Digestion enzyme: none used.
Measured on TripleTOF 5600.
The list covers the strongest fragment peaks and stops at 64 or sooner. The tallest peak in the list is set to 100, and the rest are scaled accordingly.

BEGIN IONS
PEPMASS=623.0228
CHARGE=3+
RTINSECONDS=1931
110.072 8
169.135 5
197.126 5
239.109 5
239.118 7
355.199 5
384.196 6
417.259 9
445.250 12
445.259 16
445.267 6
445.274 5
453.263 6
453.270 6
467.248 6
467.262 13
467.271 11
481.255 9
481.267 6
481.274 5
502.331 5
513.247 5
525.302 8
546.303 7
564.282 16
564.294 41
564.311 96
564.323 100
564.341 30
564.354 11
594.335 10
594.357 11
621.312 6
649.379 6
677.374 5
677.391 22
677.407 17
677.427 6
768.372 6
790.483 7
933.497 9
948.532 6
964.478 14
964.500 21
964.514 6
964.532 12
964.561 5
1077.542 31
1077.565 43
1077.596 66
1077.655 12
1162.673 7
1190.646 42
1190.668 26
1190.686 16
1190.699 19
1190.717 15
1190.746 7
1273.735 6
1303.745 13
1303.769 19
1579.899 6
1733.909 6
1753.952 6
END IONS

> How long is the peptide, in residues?
Residues: 17.

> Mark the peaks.
467.262 [y_4], 564.311 [y_5], 677.391 [y_6], 1077.596 [y_10], 1273.735 [y_12], 1753.952 [y_16], 594.335 [b_5], 790.483 [b_7], 948.532 [b_9], 1077.565 [b_10], 1190.646 [b_11], 1303.745 [b_12], 239.118 [y_2-H2O], 546.303 [y_5-H2O], 1162.673 [a_11], 355.199 [int(PVTG)], 384.196 [int(VFH)], 445.259 [int(PPLH)], 453.270 [int(EIIP)], 481.255 [int(PVFH)], 677.374 [int(PVFHPV)], 110.072 [imm H]

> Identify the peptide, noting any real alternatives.
1. LPVFHPVTGEIIPPLHT: 99%

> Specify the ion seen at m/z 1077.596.
Ion: y_10. m/z: 1077.596. Corresponds to the last 10 residues (TGEIIPPLHT), charge 1+.

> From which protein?
Epsilon-sarcoglycan (SGCE, O43556), residues 387 to 403.

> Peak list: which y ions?
y4, y5, y6, y10, y12 and y16.